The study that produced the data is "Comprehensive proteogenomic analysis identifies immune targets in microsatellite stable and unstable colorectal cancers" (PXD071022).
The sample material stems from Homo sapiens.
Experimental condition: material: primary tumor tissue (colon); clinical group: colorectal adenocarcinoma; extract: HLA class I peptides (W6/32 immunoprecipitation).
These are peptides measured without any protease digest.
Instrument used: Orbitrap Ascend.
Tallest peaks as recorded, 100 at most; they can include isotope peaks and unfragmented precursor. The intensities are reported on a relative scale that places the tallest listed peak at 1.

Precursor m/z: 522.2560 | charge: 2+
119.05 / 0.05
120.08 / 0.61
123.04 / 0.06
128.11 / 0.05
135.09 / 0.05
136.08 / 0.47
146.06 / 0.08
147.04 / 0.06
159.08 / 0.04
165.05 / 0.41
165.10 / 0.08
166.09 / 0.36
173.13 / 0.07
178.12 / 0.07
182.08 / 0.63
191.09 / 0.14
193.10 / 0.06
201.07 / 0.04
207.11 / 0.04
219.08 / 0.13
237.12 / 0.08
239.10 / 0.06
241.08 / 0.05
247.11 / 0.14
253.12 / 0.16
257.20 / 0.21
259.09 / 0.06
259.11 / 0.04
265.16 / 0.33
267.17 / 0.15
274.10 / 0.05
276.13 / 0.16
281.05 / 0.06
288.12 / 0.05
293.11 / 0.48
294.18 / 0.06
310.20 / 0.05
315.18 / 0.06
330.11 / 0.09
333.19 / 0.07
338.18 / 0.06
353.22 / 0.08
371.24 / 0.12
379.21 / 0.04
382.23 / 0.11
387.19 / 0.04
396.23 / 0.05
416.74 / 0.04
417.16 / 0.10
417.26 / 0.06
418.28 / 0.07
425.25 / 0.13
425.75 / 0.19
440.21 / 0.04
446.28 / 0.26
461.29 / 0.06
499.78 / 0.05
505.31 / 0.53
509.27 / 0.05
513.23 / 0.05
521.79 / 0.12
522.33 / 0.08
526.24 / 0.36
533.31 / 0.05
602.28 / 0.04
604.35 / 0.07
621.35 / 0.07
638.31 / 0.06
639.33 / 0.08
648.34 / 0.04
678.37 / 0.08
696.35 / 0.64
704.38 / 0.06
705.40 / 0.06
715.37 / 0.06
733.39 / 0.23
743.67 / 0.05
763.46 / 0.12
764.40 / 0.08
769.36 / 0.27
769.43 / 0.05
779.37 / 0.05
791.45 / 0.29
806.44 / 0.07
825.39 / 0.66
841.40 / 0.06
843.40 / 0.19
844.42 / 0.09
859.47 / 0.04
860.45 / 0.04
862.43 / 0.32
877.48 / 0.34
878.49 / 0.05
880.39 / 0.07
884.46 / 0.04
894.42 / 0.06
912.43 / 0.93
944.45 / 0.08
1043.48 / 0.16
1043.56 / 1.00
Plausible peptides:
- GKFLSAEEY	0.99
Modifications: none; Calculated mass: 1042.4971 Da; Precursor mass error: +0.3 ppm; Intensity explained: 27%; Backbone bonds with an ion: 6 of 8; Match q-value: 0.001; From protein: N-terminal kinase-like protein (SCYL1, Q96KG9); Species: Homo sapiens; Neutral mass: 1042.497 Da; Order not shown by the fragments: G1-F3
Annotation:
182.08	y1
120.08	immonium F
505.31	a5
293.11	y2-H2O
136.08	immonium Y
862.43	b8
446.28	b4
733.39	b7
417.16	int. SAEE
418.28	a4
604.35	b6
333.19	b3
705.40	a7
315.18	b3-H2O
715.37	b7-H2O
288.12	int. SAE
533.31	b5
Another precursor seems to contribute: MSEGLGMRY (2+), giving b2 219.08, y2 338.18, y4 526.24, y5 639.33, y6 696.35, y7 825.39, y8 912.43